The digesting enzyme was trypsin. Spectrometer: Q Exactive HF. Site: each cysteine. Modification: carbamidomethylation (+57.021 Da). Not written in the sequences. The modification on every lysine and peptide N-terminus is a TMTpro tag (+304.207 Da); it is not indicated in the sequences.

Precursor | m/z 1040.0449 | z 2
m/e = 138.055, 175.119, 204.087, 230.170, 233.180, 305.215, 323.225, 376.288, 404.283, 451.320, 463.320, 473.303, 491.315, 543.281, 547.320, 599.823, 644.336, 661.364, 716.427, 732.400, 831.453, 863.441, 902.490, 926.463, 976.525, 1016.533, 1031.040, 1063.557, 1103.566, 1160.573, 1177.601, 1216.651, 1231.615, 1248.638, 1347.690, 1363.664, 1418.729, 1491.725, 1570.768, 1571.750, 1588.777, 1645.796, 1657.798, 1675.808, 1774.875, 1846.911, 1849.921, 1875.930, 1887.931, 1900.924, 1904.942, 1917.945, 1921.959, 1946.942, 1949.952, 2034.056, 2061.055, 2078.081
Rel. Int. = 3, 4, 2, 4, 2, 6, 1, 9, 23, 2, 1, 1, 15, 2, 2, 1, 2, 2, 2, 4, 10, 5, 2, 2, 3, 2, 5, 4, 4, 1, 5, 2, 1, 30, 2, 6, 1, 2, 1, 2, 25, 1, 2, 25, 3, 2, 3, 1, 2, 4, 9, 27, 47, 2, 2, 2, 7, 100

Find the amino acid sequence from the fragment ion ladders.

Given a precursor m/z of 1040.0449 and a charge of 2+, the neutral mass equals 2078.075 Da.

y ladder, starting at 19.018 for water plus a proton, read from the C-terminus:
y1 175.119: +156.101 = R
y? 547.320: +372.201 = a stretch that the mass alone does not identify
y? 661.364: +114.044 = N
y? 732.400: +71.036 = A
y? 863.441: +131.041 = M
y? 976.525: +113.084 = L/I
y? 1063.557: +87.032 = S
y? 1177.601: +114.044 = N
y? 1248.638: +71.037 = A
y? 1363.664: +115.026 = D
y? 1491.725: +128.061 = Q
y? 1588.777: +97.052 = P
y? 1675.808: +87.031 = S
End of the y ladder to MH+: 403.27 = V with the terminal +304.21

For the b series, read from the N-terminus and start from a proton (1.007):
b1 404.283: +403.276 = V with the terminal +304.21
b2 491.315: +87.032 = S
b4 716.427: +225.112 = a gap that fits P + Q (order open)
b5 831.453: +115.026 = D
b6 902.490: +71.037 = A
b7 1016.533: +114.043 = N
b8 1103.566: +87.033 = S
b9 1216.651: +113.085 = L/I
b10 1347.690: +131.039 = M
b11 1418.729: +71.039 = A

These steps get as far as VSPQDANSLMAN(372.201 Da)R, leaving the gaps open. Mass does not tell L from I, so L stands for either.

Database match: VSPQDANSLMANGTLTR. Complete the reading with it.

The gap of 372.201 is GTLT, calculated 372.201.
Total: 2078.075 Da calculated, 2078.075 Da from the precursor.

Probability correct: 0.99
Fragment annotation: 1248.638: y12; 1675.808: y16; 1588.777: y15; 404.283: b1; 491.315: b2; 831.453: b5; 376.288: a1; 305.215: tag ion; 1363.664: y13; 863.441: y8; 1031.040: precursor-H2O(2+); 1177.601: y11; 1063.557: y10; 1103.566: b8; 175.119: y1; 732.400: y7; 976.525: y9; 716.427: b4; 547.320: y5; 902.490: b6; 1347.690: b10; 1016.533: b7; 1491.725: y14; 661.364: y6; 1216.651: b9; 644.336: y6-NH3; 1887.931: b16-NH3; 1657.798: y16-H2O; 463.320: a2; 1418.729: b11; 1231.615: y12-NH3; 473.303: b2-H2O; 1160.573: y11-NH3; 1570.768: y15-H2O